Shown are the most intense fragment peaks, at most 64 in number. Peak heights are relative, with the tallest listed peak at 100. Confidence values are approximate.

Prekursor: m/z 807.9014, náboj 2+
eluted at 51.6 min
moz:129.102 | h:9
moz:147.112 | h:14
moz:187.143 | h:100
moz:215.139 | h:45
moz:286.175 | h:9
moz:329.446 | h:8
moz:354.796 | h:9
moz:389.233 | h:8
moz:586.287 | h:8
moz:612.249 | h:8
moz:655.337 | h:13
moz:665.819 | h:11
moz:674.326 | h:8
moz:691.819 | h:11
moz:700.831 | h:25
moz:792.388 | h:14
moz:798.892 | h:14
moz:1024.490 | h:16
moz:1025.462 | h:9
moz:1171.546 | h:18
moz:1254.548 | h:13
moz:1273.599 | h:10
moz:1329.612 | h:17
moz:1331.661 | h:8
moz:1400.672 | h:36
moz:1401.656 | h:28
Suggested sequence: TIAGTFTMHHELEK [99%]
Mods: none | Molecular formula: C71H111N19O22S | Error: +0.7 ppm | Matched intensity: 76% | Backbone bonds with an ion: 8 of 13 | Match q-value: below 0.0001 | From protein: 8-amino-7-ketopelargonate synthase (BATR1942_06300, A0ABM5LWI7)
Ions assigned: 187.14 -> a2, 215.14 -> b2, 1400.67 -> y12, 700.83 -> y12²⁺, 1171.55 -> y9, 1329.61 -> y11, 1024.49 -> y8, 798.89 -> prec-H2O²⁺, 147.11 -> y1, 792.39 -> y6, 655.34 -> y5, 691.82 -> y12-H2O²⁺, 286.18 -> b3, 129.10 -> y1-H2O, 586.29 -> y9²⁺, 389.23 -> y3

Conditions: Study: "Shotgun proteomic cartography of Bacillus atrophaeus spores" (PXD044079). The sample material stems from Bacillus atrophaeus ATCC 9372. The sample: strain: ATCC 9372; material: spores; extract: SDS-PAGE single band, trypsin digest. The proteins were cleaved with trypsin. Data were collected on Q Exactive HF.